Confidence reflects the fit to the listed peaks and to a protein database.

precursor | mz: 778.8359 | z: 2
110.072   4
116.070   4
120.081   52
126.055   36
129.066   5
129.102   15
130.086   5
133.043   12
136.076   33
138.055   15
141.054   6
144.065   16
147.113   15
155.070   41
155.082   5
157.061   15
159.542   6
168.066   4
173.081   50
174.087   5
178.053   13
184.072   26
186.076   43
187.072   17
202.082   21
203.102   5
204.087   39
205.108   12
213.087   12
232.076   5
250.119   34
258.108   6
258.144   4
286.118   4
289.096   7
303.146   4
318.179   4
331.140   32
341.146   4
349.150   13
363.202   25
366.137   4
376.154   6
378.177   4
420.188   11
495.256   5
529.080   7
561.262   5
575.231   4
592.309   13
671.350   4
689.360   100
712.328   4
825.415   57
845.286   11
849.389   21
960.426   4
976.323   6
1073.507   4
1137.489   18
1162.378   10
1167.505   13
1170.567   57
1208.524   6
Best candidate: [+57.0215]-GSFAC[+57.0215]QC[+57.0215]PPGYQK
Assignment confidence: 0.70
Runners-up: another sequence or form, probability 0.30
Neutral mass: 1555.657 Da
Fragment ions:
110.072   4 n/a
116.070   4 n/a
120.081   52 imm. F
126.055   36 n/a
129.066   5 n/a
129.102   15 y1-H2O
130.086   5 y1-NH3
133.043   12 imm. C(cam)
136.076   33 imm. Y
138.055   15 n/a
141.054   6 n/a
144.065   16 n/a
147.113   15 y1
155.070   41 n/a
155.082   5 n/a
157.061   15 n/a
159.542   6 n/a
168.066   4 n/a
173.081   50 n/a
174.087   5 a2
178.053   13 n/a
184.072   26 b2-H2O
186.076   43 n/a
187.072   17 n/a
202.082   21 b2
203.102   5 n/a
204.087   39 n/a
205.108   12 n/a
213.087   12 n/a
232.076   5 n/a
250.119   34 n/a
258.108   6 n/a
258.144   4 y2-NH3
286.118   4 n/a
289.096   7 n/a
303.146   4 n/a
318.179   4 n/a
331.140   32 b3-H2O
341.146   4 n/a
349.150   13 b3
363.202   25 n/a
366.137   4 n/a
376.154   6 n/a
378.177   4 n/a
420.188   11 b4
495.256   5 y4
529.080   7 n/a
561.262   5 n/a
575.231   4 n/a
592.309   13 y5
671.350   4 n/a
689.360   100 y6
712.328   4 n/a
825.415   57 n/a
845.286   11 n/a
849.389   21 y7
960.426   4 y8-NH3
976.323   6 n/a
1073.507   4 n/a
1137.489   18 y9
1162.378   10 n/a
1167.505   13 n/a
1170.567   57 n/a
1208.524   6 y10

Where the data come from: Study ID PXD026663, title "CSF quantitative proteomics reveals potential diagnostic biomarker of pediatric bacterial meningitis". Organism(s): Homo sapiens. Conditions of this sample: material: cerebrospinal fluid. For digestion, trypsin was used. The spectra were recorded on Q Exactive. Peaks come from MaxQuant's processed lists, in which most multiply charged fragments are given as 1+.